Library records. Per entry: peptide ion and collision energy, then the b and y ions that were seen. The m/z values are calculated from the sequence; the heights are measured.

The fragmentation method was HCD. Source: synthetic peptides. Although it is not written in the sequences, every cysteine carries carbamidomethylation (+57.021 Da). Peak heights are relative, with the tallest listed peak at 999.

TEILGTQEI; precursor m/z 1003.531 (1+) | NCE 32
132.102 160 y1+
231.098 999 b2+
261.145 40 y2+
344.182 859 b3+
389.203 70 y3+
457.266 130 b4+
490.251 60 y4+
514.287 50 b5+
615.335 60 b6+
660.356 110 y6+
743.393 40 b7+
872.436 60 b8+

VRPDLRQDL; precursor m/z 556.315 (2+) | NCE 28
256.177 250 b2+
468.257 749 b4+
490.767 999 b8++
644.373 999 y5+
856.452 749 y7+

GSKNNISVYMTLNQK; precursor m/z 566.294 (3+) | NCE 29
147.113 78 y1+
275.171 104 y2+
302.177 26 y5++
307.666 26 b6++
351.182 130 b7++
367.697 26 y6++
389.214 480 y3+
449.229 39 y7++
501.242 298 b5+
502.298 311 y4+
603.346 999 y5+
614.326 182 b6+
701.358 246 b7+
734.387 999 y6+
800.426 467 b8+
897.450 856 y7+
963.489 117 b9+
996.518 208 y8+
1083.550 221 y9+

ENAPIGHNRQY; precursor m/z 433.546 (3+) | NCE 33
182.081 120 y1+
244.093 80 b2+
359.175 390 y5++
387.686 559 y6++
444.228 450 y7++
466.241 110 y3+
492.754 589 y8++
528.273 160 y9++
580.284 480 y4+
585.294 20 y10++
717.343 190 y5+
774.364 999 y6+
887.448 250 y7+
984.501 60 y8+

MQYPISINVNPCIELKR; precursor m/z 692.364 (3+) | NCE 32
175.119 100 y1+
260.106 999 b2+
303.214 20 y2+
409.731 20 y6++
416.298 50 y3+
423.170 180 b3+
458.258 160 y7++
515.279 30 y8++
545.341 70 y4+
564.813 20 y9++
621.835 50 y10++
658.425 50 y5+
678.377 40 y11++
720.339 20 b6+
721.893 150 y12++
778.435 50 y13++
818.455 120 y6+
826.961 440 y14++
833.423 10 b7+
908.493 230 y15++
915.508 569 y7+
947.466 20 b8+
1029.551 340 y8+
1128.619 110 y9+
1242.662 200 y10+
1355.746 50 y11+
1442.778 100 y12+

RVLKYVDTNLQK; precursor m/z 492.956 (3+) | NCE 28
147.113 353 y1+
256.177 29 b2+
275.171 88 y2+
330.713 382 b5++
369.261 264 b3+
380.247 323 b6++
388.255 59 y3+
437.761 235 b7++
488.285 59 b8++
490.756 59 y8++
497.356 705 b4+
502.298 59 y4+
545.306 206 b9++
601.848 206 b10++
603.346 353 y5+
660.419 206 b5+
665.878 88 b11++
718.373 999 y6+
759.488 59 b6+
817.441 470 y7+
874.515 59 b7+
980.505 118 y8+

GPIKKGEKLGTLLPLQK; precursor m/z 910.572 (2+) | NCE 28
147.113 50 y1+
155.081 90 b2+
268.166 150 b3+
275.171 80 y2+
396.261 90 b4+
485.308 999 y4+
524.355 160 b5+
598.392 100 y5+
668.422 130 b13++
710.420 90 b7+
716.948 80 b14++
773.490 100 b15++
776.993 210 y14++
837.519 340 b16++
838.515 60 b8+
869.545 120 y8+
951.599 100 b9+
982.630 90 y9+
1110.724 100 y10+
1222.752 60 b12+
1296.789 310 y12+
1335.836 619 b13+
1545.973 40 b15+

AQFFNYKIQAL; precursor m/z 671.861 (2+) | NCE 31
132.102 110 y1+
200.103 999 b2+
203.139 160 y2+
331.198 60 y3+
347.171 270 b3+
572.377 140 y5+
735.440 110 y6+
771.346 80 b6+
849.483 170 y7+
996.551 170 y8+
1012.525 200 b8+
1143.620 120 y9+

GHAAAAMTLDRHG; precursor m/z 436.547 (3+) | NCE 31
185.103 50 y3++
195.088 759 b2+
213.098 130 y2+
240.122 20 b6++
242.617 20 y4++
266.125 230 b3+
299.159 160 y5++
337.162 150 b4+
349.683 210 y6++
356.166 30 b8++
369.199 270 y3+
408.199 380 b5+
415.203 130 y7++
450.721 100 y8++
479.236 999 b6+
484.226 729 y4+
486.240 120 y9++
521.759 80 y10++
548.272 70 b11++
557.277 150 y11++
597.310 789 y5+
610.277 220 b7+
698.358 959 y6+
711.324 60 b8+
829.398 220 y7+
900.436 130 y8+
971.473 50 y9+

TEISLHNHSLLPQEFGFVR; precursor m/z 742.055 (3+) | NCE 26
175.119 37 y1+
231.098 148 b2+
344.182 37 b3+
490.253 925 y8++
510.249 185 b9++
546.795 148 y9++
566.791 518 b10++
623.333 703 b11++
625.346 74 y5+
754.388 111 y6+
800.410 74 b14++
840.934 74 y14++
882.447 74 y7+
932.458 37 b8+
940.992 148 y16++
979.500 999 y8+
997.534 185 y17++
1092.584 111 y9+
1132.575 74 b10+
1245.659 333 b11+

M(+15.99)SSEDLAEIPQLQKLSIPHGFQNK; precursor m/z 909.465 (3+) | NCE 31
147.113 50 y1+
235.075 450 b2+
261.156 90 y2+
322.107 50 b3+
389.214 60 y3+
451.149 60 b4+
536.283 60 y4+
566.176 140 b5+
593.304 260 y5+
679.260 40 b6+
730.363 100 y6+
750.297 40 b7+
755.430 50 y13++
827.416 999 y7+
867.986 549 y15++
879.340 40 b8+
924.528 110 y16++
940.500 80 y8+
989.049 50 y17++
992.424 40 b9+
1024.568 150 y18++
1027.532 210 y9+
1081.110 60 y19++
1138.624 40 y20++
1140.616 160 y10+
1203.145 20 y21++
1268.711 130 y11+
1396.770 80 y12+
1509.854 40 y13+
1734.965 150 y15+

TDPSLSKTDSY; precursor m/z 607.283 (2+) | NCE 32
182.081 280 y1+
217.082 260 b2+
269.113 120 y2+
365.193 40 b7++
384.140 20 y3+
485.188 20 y4+
499.245 999 y9++
514.251 599 b5+
613.283 120 y5+
700.315 420 y6+
729.378 110 b7+
813.399 340 y7+
900.431 549 y8+
945.452 30 b9+
997.484 300 y9+